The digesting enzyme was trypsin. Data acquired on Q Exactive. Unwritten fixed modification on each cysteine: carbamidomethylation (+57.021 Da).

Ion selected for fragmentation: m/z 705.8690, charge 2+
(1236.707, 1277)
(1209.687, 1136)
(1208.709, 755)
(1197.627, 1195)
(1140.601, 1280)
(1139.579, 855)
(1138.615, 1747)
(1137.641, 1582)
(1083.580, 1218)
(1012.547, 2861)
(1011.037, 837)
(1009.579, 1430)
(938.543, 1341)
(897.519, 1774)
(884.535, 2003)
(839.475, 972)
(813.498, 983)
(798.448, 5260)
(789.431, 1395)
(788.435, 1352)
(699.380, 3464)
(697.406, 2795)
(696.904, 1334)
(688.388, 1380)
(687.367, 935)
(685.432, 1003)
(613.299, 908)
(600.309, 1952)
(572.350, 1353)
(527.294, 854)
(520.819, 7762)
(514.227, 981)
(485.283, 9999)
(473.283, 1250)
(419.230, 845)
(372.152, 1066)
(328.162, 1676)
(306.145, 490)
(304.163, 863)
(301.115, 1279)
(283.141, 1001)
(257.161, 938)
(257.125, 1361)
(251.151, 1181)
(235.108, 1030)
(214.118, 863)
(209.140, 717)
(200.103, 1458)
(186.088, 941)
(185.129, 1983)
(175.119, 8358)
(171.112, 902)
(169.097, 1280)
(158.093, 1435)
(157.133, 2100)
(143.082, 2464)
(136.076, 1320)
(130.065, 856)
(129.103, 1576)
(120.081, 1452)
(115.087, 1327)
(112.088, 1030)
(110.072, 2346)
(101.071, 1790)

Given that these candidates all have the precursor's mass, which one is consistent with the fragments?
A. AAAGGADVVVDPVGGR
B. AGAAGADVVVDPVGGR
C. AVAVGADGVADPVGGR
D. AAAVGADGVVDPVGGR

Answer: A

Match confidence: secure
Interpreted peaks:
485.283: y5
175.119: y1
798.448: y8
699.380: y7
1012.547: y10
143.082: b2
600.309: y6
897.519: y9
328.162: b5
200.103: int. AAG
158.093: y1-NH3
257.125: int. AAGG
115.087: a2
1140.601: y12
301.115: int. GGAD
1083.580: y11
1197.627: y13
112.088: imm(R-NH3)
514.227: b7
186.088: int. AGG
613.299: b8
214.118: b3